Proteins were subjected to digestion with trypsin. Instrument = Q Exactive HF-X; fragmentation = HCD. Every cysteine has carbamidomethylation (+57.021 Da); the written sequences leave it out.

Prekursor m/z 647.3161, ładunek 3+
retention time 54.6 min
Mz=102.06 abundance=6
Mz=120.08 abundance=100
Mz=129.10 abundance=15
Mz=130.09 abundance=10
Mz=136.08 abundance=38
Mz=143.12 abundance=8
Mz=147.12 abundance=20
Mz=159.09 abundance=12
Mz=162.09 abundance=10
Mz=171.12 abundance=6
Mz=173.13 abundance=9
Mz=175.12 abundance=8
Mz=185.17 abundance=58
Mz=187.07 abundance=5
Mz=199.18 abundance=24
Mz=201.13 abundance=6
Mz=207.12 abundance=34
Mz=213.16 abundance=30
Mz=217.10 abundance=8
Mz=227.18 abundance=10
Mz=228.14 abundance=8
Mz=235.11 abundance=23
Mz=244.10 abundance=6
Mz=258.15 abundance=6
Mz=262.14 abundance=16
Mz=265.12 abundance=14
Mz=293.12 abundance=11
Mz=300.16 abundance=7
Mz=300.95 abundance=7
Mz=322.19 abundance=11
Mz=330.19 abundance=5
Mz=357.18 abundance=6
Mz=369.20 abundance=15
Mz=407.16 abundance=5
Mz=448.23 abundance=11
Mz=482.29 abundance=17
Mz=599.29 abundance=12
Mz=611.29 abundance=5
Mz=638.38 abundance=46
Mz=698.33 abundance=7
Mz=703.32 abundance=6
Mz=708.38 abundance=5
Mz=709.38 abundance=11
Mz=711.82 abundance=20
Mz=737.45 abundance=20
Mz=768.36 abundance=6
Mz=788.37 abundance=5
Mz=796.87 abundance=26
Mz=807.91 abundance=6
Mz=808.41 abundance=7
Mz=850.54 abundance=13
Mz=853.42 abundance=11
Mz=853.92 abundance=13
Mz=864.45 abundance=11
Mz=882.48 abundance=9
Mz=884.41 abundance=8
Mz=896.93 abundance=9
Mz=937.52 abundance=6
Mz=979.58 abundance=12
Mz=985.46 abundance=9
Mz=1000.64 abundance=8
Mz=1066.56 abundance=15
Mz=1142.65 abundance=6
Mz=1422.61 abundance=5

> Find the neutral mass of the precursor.
Applying (m/z − 1.00728) × 3 yields 1938.926 Da.

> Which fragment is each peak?
- 102.06: imm(E)
- 120.08: imm(F)
- 129.10: y1-H2O
- 130.09: y1-NH3
- 136.08: imm(Y)
- 143.12: LG-CO internal
- 147.12: y1
- 159.09: imm(W)
- 171.12: LG internal
- 173.13: SL-CO internal
- 187.07: GE internal
- 201.13: SL internal
- 207.12: a2
- 217.10: b2-H2O
- 228.14: GIG internal
- 235.11: b2
- 244.10: EN internal
- 258.15: SLG internal
- 262.14: y2
- 300.16: IGE internal
- 330.19: b3-H2O
- 357.18: GIGE internal
- 448.23: y3
- 611.29: y4
- 698.33: y5
- 711.82: y11(2+)
- 768.36: y12(2+)
- 788.37: y13-NH3(2+)
- 796.87: y13(2+)
- 853.42: y14(2+)
- 853.92: y14(2+) isotope
- 884.41: y6
- 896.93: y15(2+)
- 985.46: y7

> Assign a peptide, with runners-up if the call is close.
1. FSLGIGENHTWSYWDK - 0.99
Probably co-isolated: LVLNDENYELVGVLGHR, charge 3, m/z 647.36; its peaks: y1 175.12, b2 213.16, y3 369.20, y4 482.29, y6 638.38, y7 737.45, y8 850.54, y9 979.58, y10 1142.65